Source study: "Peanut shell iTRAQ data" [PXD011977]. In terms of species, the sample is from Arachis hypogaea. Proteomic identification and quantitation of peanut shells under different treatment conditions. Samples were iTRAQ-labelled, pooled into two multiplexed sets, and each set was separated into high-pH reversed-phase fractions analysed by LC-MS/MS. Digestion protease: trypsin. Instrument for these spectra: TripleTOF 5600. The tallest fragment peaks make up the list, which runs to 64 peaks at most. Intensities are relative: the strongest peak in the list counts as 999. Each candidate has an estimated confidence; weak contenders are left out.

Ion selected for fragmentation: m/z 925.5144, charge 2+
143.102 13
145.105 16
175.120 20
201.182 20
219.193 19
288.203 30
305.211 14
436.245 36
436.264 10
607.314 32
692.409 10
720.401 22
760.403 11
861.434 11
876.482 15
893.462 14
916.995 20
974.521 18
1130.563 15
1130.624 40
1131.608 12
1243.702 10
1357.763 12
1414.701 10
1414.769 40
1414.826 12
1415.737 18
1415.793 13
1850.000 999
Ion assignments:
y1 +R	175.120
y2 +I	288.203
y7	760.403
y8 +T	861.434
y9 +L	974.521
y11 +GV	1130.624
y12 +I	1243.702
y13 +N	1357.763
y14 +G	1414.769
b1 +[+304.2054]-M	436.245
b3 +GN	607.314
b4 +I	720.401
b6 +GV	876.482
b12-H2O	1415.737
a4	692.409
p-NH3^2	916.995
whole tag	305.211
Rank 1: [+304.2054]-MGNIGVLTGTQGEIR
Posterior probability: 99%
Could also be: none
Modifications: an iTRAQ 8-plex tag on the N-terminus
Formula: C71[13C]7H136N23[15N]O25S
Calculated mass: 1849.0034 Da
Error: +5.8 ppm
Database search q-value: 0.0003
Observed mass: 1849.014 Da
Order taken from the database: G5-V6, G9-E13